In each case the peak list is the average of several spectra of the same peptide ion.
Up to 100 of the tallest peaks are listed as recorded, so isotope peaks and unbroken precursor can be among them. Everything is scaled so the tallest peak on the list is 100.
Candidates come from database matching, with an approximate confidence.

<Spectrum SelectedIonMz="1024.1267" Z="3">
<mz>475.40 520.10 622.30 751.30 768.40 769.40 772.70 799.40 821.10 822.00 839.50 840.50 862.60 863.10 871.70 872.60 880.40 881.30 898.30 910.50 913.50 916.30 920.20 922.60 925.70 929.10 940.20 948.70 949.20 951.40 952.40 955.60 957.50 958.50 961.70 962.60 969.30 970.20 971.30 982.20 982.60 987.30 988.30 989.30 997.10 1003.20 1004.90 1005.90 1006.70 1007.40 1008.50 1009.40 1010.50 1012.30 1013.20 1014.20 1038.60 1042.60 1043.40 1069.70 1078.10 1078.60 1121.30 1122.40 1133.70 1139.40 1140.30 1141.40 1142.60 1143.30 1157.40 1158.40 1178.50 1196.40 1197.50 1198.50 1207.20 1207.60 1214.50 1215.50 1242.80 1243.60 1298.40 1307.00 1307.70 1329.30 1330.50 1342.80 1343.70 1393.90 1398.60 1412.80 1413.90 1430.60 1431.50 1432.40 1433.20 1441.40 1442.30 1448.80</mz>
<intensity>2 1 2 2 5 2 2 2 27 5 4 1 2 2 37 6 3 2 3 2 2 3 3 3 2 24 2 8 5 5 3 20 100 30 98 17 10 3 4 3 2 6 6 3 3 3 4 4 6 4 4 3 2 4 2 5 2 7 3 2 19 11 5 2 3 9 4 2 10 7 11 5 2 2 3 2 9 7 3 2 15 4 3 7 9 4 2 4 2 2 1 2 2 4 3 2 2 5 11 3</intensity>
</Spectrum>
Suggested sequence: STPTAEAEEAGIGDTPNM[+15.9949]EDQAAGHVTQAR (very high)
Mods: oxidation on M18; Formula: C123H196N38O52S; Intensity explained: 62%
Explained peaks:
768.40: y7
821.10: y15^2
839.50: y8
840.50: y8 iso1
871.70: y16^2
916.30: b9
929.10: y17^2
955.60: y28-18^3
957.50: y18^2
961.70: y28^3
969.30: b10-18
970.20: b10-18 iso1
987.30: b10
1014.20: y19^2
1038.60: y10
1042.60: y20^2
1078.10: y21^2
1139.40: b12-18
1140.30: b12-18 iso1
1142.60: y22^2
1157.40: b12
1158.40: b12 iso1
1207.20: y23^2
1214.50: b13
1215.50: b13 iso1
1242.80: y24^2
1342.80: y26^2
1430.60: b15
1431.50: b15 iso1
1448.80: b29^2

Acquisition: The sample was sourced from Rattus norvegicus. Note that fragmentation was by CID. Fragments were measured at unit resolution, so match them within 0.5 m/z.